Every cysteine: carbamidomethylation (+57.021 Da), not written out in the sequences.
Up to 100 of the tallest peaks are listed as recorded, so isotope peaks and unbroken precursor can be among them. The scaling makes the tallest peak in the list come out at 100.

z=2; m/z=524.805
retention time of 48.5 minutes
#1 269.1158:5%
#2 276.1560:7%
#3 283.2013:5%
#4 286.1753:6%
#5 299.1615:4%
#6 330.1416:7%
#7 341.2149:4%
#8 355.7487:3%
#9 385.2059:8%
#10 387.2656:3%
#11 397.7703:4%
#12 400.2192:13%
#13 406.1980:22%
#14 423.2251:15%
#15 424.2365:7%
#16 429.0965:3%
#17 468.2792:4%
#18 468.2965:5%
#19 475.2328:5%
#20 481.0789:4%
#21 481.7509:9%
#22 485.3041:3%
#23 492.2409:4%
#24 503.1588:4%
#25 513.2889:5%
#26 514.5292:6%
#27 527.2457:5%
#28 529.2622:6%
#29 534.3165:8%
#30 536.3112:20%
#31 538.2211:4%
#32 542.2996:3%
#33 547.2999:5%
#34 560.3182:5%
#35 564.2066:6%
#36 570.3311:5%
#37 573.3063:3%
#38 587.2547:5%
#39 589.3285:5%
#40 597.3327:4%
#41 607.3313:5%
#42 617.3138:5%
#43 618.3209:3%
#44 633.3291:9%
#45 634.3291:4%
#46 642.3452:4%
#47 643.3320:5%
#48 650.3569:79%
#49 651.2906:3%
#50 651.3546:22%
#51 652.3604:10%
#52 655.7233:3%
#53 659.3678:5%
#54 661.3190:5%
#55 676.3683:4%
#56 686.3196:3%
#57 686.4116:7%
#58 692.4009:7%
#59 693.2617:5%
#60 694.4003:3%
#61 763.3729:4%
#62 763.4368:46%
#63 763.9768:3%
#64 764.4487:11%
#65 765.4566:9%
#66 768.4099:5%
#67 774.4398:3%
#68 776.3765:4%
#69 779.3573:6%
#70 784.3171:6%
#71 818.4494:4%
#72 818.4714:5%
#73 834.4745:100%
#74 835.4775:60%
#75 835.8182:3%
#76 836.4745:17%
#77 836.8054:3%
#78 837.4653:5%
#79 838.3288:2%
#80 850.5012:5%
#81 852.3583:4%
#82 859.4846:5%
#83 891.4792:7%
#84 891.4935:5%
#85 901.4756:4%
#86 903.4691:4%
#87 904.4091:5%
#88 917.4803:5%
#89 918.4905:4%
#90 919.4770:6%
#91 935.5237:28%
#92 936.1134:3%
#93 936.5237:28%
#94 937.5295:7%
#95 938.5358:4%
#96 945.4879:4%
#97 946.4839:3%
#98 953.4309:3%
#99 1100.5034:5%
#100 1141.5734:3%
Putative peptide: ITALNLFTR (99%)
Elemental formula: C48H81N13O13
Calculated mass: 1047.6077 Da
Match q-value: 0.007
Ion assignments: 834.4745 y(7), 650.3569 y(5), 835.4775 y(7) isotope, 763.4368 y(6), 935.5237 y(8), 936.5237 y(8) isotope, 406.1980 y(3)-NH3, 651.3546 y(5) isotope, 536.3112 y(4), 836.4745 y(7) 2nd isotope, 423.2251 y(3), 652.3604 y(5) 2nd isotope, 633.3291 y(5)-NH3, 937.5295 y(8) 2nd isotope, 286.1753 b(3), 938.5358 y(8) 3rd isotope, 341.2149 LNL internal, 634.3291 y(5)-NH3 isotope

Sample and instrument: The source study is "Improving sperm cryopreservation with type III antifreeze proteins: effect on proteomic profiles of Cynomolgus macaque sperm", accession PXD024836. Sample conditions: organism: Macaca fascicularis; material: sperm. Protein digestion was performed with trypsin. Instrument: timsTOF Pro.